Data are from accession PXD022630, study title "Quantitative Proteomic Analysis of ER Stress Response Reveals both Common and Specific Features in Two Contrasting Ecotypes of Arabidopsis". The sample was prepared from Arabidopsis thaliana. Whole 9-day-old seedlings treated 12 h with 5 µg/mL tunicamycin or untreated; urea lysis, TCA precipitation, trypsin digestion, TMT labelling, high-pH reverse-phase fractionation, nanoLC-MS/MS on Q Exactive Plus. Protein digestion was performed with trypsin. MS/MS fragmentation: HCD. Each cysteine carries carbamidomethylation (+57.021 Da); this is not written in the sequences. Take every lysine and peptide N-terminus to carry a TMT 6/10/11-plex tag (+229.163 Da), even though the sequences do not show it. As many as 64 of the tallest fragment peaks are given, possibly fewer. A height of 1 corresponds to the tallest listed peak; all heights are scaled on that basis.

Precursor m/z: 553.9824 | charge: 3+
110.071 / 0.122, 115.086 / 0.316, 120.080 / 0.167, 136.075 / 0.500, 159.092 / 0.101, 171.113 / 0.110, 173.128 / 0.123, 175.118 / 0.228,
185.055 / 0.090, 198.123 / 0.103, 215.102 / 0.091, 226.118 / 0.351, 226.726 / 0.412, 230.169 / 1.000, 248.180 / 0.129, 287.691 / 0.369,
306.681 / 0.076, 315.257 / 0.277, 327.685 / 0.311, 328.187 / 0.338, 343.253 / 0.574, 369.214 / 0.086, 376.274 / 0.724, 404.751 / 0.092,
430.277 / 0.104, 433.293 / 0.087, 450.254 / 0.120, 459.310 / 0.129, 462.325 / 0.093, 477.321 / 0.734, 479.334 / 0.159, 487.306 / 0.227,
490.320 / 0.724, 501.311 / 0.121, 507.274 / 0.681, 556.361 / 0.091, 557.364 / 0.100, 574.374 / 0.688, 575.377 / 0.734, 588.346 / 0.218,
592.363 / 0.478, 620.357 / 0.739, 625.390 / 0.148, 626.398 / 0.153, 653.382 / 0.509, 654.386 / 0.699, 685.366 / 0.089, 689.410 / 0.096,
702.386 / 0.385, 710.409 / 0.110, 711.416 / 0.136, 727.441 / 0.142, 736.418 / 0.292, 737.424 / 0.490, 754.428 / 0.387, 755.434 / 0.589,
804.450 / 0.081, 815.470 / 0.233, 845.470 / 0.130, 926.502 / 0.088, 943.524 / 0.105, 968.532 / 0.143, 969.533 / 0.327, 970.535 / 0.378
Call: GYGIPQLNSAIAAR
Confidence in the match: 0.99
Mods: only the fixed ones
Precursor error: -3.2 ppm
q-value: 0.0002
Precursor neutral mass: 1658.925 Da
Peaks accounted for:
136.075  immonium Y
175.118  y1
230.169  whole tag
430.277  y4
450.254  b2
501.311  y5
507.274  b3
588.346  y6
592.363  a4
620.357  b4
685.366  y7-NH3
702.386  y7
815.470  y8
845.470  b6
926.502  y9-NH3
943.524  y9
Another precursor seems to contribute: IFYTVDNPTK (3+), giving y1 376.274, y2 477.321, b2 490.320, y3 574.374, b3 653.382, b4 754.428, b6 968.532